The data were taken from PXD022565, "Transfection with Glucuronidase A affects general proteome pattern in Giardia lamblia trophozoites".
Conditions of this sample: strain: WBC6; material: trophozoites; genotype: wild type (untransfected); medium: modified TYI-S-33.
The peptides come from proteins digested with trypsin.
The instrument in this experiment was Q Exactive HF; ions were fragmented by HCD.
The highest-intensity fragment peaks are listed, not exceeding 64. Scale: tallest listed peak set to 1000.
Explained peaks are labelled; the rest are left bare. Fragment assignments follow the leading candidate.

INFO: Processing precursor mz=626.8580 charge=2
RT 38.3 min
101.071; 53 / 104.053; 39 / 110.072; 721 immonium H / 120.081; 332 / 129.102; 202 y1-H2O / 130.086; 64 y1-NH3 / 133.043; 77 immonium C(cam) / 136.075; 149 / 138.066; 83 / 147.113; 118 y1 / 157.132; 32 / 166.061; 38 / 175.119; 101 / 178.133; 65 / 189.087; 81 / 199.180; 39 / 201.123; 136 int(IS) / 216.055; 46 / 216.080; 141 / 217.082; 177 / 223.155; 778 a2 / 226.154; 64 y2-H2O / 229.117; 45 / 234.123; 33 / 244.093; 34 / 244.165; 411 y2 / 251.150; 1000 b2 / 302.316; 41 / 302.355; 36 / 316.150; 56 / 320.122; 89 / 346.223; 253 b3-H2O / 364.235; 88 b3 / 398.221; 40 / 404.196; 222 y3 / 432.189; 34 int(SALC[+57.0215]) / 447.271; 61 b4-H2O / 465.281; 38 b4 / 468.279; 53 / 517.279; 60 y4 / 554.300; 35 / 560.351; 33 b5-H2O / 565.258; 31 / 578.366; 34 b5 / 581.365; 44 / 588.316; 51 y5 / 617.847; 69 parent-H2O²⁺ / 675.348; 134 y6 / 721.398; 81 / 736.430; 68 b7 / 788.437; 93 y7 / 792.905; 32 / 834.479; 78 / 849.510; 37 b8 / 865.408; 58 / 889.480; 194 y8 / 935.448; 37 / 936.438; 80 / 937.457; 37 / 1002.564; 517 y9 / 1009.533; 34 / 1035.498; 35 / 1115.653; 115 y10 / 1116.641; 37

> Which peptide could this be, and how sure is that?
HLLTISALC[+57.0215]PK
Match confidence: 99%
Alternative assignments: n/a

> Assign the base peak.
The peak at m/z 251.150 comes from b2, that is, the first 2 residues (HL), charge 1+.